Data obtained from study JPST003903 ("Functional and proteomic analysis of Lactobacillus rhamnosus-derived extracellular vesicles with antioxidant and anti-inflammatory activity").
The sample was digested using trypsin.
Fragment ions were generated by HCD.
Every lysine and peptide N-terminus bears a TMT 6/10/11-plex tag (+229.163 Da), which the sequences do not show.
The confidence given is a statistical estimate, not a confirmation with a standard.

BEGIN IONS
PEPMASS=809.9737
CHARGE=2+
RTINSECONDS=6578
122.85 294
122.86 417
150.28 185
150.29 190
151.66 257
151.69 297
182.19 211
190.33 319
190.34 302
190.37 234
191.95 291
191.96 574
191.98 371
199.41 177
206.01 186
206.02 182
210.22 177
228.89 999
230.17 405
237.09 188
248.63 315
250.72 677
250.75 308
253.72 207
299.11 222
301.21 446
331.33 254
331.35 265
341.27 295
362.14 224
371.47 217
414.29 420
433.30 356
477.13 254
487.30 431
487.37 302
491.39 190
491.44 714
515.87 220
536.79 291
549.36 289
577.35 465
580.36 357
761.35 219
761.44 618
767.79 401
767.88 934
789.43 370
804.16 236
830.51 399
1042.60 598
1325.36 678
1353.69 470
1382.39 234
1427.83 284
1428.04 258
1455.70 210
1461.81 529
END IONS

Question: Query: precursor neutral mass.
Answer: Applying (m/z − 1.00728) × 2 yields 1617.933 Da.

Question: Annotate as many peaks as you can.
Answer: {"y2+ +GK": 433.30, "y3+ +F": 580.36, "y5+ +IH": 830.51, "y7+ +PD": 1042.60, "b1+ +A": 301.21, "b2+ +L": 414.29, "b3+ +Y": 577.35, "b5+ +PD": 789.43, "a3+": 549.36, "a5+": 761.44, "intact tag": 230.17}

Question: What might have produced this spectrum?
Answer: ALYPDIHFGK
Posterior probability: 0.99
Lower-ranked matches: none

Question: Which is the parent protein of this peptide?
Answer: Threonine--tRNA ligase (thrS, A0AAP8J2L2), residues 86 to 95.